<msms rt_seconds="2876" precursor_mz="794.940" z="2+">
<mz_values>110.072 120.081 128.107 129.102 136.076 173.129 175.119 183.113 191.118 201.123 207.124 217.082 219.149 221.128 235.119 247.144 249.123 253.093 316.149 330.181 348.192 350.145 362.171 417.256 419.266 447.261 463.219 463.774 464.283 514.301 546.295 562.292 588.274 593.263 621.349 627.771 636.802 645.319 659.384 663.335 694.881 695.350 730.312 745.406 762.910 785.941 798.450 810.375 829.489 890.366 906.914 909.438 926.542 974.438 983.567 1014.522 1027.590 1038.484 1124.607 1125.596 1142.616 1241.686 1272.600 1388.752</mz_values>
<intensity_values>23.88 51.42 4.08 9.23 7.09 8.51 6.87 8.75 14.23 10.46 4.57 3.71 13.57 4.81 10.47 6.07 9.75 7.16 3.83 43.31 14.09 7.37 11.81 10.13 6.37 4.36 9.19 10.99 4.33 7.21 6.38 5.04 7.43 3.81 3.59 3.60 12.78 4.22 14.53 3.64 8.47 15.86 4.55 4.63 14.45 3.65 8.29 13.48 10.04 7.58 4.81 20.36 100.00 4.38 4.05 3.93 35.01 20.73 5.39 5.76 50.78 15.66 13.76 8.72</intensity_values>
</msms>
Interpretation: VTFVDTPGIIENRK (secure, 99%)
Modified residues: none
Chemical formula: C71H117N19O22
Bond coverage: 10 of 13
Stretches of unproven order: G8-I9, N12-K14
Fragment assignments: 417.256 = y3 +NRK, 546.295 = y4 +E, 659.384 = y5 +I, 829.489 = y7 +GI, 926.542 = y8 +P, 463.774 = y8²⁺, 1027.590 = y9 +T, 514.301 = y9²⁺, 1142.616 = y10 +D, 1241.686 = y11 +V, 621.349 = y11²⁺, 1388.752 = y12 +F, 694.881 = y12²⁺, 745.406 = y13²⁺ +T, 201.123 = b2 +VT, 348.192 = b3 +F, 447.261 = b4 +V, 562.292 = b5 +D, 663.335 = b6 +T, 129.102 = y1-H2O, 1124.607 = y10-H2O, 1125.596 = y10-NH3, 183.113 = b2-H2O, 330.181 = b3-H2O, 645.319 = b6-H2O, 173.129 = a2, 419.266 = a4, 217.082 = int. DT, 219.149 = int. FV-CO, 221.128 = int. TF-CO, 247.144 = int. FV, 249.123 = int. TF, 316.149 = int. VDT, 362.171 = int. FVD, 463.219 = int. TFVD, 120.081 = F immonium

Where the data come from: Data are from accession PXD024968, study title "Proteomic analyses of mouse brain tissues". The sample was sourced from Mus musculus. The study examines brain proteome changes in a creatine transporter (Slc6a8) knockout mouse model of creatine transporter deficiency and the effect of intranasal dodecyl creatine ester treatment. Label-free proteomics was done on cortex, hippocampus, cerebellum, brain stem and muscle from wild-type, vehicle-treated knockout and treated knockout mice (8 per group). This run set holds vehicle-treated knockout and wild-type mice. Protease used: trypsin. Instrument and fragmentation method: Q Exactive HF, HCD.